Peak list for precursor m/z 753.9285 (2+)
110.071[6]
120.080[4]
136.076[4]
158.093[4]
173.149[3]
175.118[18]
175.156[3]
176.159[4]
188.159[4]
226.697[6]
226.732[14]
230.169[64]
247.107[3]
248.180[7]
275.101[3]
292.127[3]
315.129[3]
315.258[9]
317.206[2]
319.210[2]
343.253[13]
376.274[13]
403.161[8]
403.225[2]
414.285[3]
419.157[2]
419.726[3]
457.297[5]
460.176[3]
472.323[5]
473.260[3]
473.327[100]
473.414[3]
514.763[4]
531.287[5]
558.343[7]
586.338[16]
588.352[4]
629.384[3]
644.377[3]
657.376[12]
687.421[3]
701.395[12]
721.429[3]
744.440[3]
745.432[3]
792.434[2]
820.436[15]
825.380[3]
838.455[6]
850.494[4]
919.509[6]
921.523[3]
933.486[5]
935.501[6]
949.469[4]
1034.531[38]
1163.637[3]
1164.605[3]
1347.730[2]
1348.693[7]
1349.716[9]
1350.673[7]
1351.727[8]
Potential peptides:
- [TMT6plex]-INEAYVDPK[TMT6plex], probability 99%
Mods: a TMT 6/10/11-plex tag on the N-terminus and a TMT 6/10/11-plex tag on K9 | Monoisotopic mass: 1505.8495 Da | Error: -4.7 ppm | Explained intensity: 60% | Cleavages seen: 8 of 8 | Order not fixed by the main ion series: none
Ion assignments: Imm-Y at 136.076, cleaved tag at 230.169, internal NEA at 315.129, a1+ at 315.258, b1+ at 343.253, y1+ at 376.274, b2+ at 457.297, y2+ at 473.327, a3+ at 558.343, b3+ at 586.338, y3+ at 588.352, a4+ at 629.384, b4+ at 657.376, y4+ at 687.421, a5+ at 792.434, b5+ at 820.436, b6+ at 919.509, y6+ at 921.523, b7+ at 1034.531, y8+ at 1164.605

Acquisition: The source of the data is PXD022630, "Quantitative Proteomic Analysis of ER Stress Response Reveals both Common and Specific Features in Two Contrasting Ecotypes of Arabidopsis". Species: Arabidopsis thaliana. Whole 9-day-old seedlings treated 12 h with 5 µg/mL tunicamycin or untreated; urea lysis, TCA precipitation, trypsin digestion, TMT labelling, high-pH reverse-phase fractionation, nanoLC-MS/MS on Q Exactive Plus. Sample conditions: material: whole seedlings. Digestion of the proteins employed trypsin. Frag. method: HCD.